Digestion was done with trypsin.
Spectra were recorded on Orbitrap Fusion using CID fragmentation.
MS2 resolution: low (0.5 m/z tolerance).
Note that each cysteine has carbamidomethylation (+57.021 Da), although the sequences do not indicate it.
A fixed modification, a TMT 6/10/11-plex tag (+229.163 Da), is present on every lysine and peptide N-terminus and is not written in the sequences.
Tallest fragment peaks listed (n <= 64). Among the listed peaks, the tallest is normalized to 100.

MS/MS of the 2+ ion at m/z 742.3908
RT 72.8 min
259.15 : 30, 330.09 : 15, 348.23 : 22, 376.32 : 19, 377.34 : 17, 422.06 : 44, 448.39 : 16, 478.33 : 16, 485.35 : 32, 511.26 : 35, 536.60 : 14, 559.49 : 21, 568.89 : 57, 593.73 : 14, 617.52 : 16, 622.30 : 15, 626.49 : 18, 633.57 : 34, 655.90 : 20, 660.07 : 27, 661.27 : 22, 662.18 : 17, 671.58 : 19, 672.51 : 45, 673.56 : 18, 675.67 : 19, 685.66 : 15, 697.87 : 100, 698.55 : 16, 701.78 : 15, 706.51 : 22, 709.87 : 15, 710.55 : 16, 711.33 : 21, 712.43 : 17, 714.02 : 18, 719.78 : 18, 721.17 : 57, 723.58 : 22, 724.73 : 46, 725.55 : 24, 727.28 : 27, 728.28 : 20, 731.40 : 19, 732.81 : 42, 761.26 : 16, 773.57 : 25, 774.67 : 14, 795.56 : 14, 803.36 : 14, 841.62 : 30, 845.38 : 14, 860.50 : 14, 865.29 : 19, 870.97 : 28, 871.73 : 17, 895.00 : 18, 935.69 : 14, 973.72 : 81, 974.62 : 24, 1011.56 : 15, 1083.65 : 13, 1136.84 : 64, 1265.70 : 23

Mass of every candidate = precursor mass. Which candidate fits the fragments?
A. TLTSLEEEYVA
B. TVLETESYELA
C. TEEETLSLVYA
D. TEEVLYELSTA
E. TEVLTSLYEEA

TEVLTSLYEEA, listed as E. Matched fragment ions of the b and y series: 0 for A, 3 for B, 1 for C, 1 for D and 10 for E.

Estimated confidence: very strong
Peaks accounted for: 348.23 [y3], 511.26 [y4], 711.33 [y6], 559.49 [b3], 672.51 [b4], 773.57 [b5], 860.50 [b6], 973.72 [b7], 1136.84 [b8], 1265.70 [b9], 673.56 [b4 13C], 774.67 [b5 13C], 974.62 [b7 13C]